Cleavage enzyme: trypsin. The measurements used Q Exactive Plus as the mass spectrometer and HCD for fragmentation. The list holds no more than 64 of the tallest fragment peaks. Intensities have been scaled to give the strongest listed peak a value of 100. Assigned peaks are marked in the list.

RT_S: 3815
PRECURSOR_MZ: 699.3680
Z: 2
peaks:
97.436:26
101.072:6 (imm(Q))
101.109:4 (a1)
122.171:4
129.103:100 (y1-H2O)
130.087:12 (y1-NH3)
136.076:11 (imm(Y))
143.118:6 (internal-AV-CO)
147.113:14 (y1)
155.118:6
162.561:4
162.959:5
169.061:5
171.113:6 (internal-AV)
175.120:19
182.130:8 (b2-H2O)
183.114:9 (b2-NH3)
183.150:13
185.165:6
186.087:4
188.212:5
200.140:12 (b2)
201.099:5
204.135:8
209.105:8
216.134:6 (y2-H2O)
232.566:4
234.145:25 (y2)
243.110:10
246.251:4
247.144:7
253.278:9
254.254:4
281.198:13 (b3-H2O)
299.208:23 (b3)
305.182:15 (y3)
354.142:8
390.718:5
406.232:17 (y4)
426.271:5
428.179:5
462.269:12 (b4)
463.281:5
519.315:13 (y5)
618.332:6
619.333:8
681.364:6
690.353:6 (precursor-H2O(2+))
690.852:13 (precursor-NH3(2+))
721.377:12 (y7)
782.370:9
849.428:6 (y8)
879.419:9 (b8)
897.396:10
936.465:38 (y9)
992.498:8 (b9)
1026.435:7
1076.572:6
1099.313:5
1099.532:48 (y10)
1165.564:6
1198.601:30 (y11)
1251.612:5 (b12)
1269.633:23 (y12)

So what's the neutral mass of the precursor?
It is 1396.721 Da, since (m/z − 1.00728) × 2 gives that value.

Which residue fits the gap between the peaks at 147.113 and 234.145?
The separation is 87.032, consistent with serine (S) at residue mass 87.032.

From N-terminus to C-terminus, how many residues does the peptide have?
It has 13 residues.

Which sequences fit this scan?
#1 KAVYSQSDITASK (very strong, 99%)

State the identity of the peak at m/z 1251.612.
The peak at m/z 1251.612 is b12: the first 12 residues (KAVYSQSDITAS), charge 1+.